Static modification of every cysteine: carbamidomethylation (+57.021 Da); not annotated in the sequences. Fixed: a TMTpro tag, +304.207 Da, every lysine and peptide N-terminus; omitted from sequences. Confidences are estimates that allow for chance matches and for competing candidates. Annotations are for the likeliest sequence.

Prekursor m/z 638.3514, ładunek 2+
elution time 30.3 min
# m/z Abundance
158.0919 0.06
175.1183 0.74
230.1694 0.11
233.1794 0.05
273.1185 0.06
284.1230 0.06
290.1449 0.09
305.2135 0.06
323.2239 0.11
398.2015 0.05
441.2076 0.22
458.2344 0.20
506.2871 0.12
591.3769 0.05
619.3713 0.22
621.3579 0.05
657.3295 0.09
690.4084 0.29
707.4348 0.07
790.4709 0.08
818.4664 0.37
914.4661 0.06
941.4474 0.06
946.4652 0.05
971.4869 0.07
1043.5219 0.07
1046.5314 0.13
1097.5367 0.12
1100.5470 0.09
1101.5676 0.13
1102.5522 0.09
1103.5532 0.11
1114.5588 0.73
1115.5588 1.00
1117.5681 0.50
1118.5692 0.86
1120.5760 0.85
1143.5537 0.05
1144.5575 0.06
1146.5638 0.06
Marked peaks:
y1 +R	175.1183
y2 +D	290.1449
y4 +PA	458.2344
y6 +AQ	657.3295
y9 +GSL	914.4661
b3 +GGS	506.2871
b4 +L	619.3713
b5 +A	690.4084
b6 +Q	818.4664
y1-NH3	158.0919
y2-NH3	273.1185
y4-NH3	441.2076
a4	591.3769
a6	790.4709
int PAD	284.1230
tag ion	305.2135
Peptide call: GGSLAQPADR
Chance of being right: 99%
Molecular formula: C47[13C]7H91N15[15N]2O18 | Calculated mass: 1274.6904 Da | Precursor error: -1.6 ppm | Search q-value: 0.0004 | From protein: C-type lectin domain family 11 member A (CLEC11A, Q9Y240) | Residues: 208-217 | Protein's organism: Homo sapiens | Observed mass: 1274.688 Da

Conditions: Derived from Homo sapiens. Protease used: trypsin. Fragmentation by HCD; spectra measured on Orbitrap Exploris 480.